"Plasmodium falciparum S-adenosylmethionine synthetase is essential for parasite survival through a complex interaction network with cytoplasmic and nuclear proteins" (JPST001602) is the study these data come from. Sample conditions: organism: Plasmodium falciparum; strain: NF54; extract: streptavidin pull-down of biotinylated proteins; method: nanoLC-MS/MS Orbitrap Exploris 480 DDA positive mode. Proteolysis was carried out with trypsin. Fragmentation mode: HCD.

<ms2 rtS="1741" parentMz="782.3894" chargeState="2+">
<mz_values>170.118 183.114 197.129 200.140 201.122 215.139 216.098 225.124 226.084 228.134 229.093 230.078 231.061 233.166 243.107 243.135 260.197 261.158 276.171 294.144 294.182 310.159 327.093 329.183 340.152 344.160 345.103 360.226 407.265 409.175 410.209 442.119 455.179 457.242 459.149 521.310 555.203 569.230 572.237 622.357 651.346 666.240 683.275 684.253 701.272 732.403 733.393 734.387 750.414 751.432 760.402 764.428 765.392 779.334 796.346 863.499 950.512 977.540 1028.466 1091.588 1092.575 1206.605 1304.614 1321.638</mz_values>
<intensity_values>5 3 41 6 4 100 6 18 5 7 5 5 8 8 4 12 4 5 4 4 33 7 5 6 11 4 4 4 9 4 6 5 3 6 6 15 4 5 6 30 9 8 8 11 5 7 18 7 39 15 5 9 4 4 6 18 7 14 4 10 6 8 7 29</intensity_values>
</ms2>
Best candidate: EIDDNNIQTNIFK - 99%
Modifications: none; Formula: C67H106N18O25; Calculated mass: 1562.7577 Da; Bonds covered: 10 of 12; Precursor neutral mass: 1562.764 Da; Order not shown by the fragments: E1-I2, F12-K13
Matched peaks: 200.140 -> internal-NI-CO | 215.139 -> a2 | 216.098 -> internal-TN | 225.124 -> b2-H2O | 228.134 -> internal-NI | 229.093 -> internal-NN | 230.078 -> internal-DN | 231.061 -> internal-DD | 233.166 -> internal-IF-CO | 243.135 -> b2 | 261.158 -> internal-IF | 276.171 -> y2-H2O | 294.182 -> y2 | 329.183 -> internal-TNI | 340.152 -> b3-H2O | 345.103 -> internal-DDN | 407.265 -> y3 | 455.179 -> b4-H2O | 457.242 -> internal-NIQT | 459.149 -> internal-DDNN | 521.310 -> y4 | 622.357 -> y5 | 684.253 -> b6-NH3 | 701.272 -> b6 | 732.403 -> y6-H2O | 733.393 -> y6-NH3 | 750.414 -> y6 | 796.346 -> b7-H2O | 863.499 -> y7 | 977.540 -> y8 | 1091.588 -> y9 | 1206.605 -> y10 | 1304.614 -> y11-NH3 | 1321.638 -> y11